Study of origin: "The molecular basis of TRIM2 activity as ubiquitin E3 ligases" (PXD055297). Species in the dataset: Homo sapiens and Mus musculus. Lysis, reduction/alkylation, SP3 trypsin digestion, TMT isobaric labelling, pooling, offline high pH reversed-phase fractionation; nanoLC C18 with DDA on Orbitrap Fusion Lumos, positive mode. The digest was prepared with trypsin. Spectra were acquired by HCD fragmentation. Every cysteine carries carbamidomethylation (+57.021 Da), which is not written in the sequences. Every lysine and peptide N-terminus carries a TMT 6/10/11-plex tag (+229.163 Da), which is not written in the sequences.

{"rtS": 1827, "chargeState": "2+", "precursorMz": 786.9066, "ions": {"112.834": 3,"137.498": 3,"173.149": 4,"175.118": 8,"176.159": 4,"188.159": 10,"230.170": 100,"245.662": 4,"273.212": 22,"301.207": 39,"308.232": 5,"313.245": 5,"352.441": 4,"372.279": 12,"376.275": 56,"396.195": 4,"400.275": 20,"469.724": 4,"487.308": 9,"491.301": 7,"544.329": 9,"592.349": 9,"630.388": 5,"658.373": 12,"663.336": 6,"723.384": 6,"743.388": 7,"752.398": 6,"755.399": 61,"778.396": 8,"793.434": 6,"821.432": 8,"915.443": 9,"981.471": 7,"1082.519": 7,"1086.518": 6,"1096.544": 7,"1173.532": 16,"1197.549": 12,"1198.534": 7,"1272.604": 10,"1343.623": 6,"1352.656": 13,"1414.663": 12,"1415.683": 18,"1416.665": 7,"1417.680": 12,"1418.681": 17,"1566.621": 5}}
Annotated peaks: 376.275 = y1, 491.301 = y2, 592.349 = y3, 915.443 = y5, 1086.518 = y7, 1173.532 = y8, 1272.604 = y9, 301.207 = b1, 400.275 = b2, 487.308 = b3, 544.329 = b4, 658.373 = b5, 821.432 = b6, 981.471 = b7, 1082.519 = b8, 1197.549 = b9, 273.212 = a1, 372.279 = a2, 778.396 = precursor-17^2, 230.170 = tag ion
Shortlist:
  AVSGNYCTDK: secure
Monoisotopic mass: 1571.8019 Da
Bond coverage: 9 of 9
Precursor neutral mass: 1571.799 Da
Specificity: one end was not made by the enzyme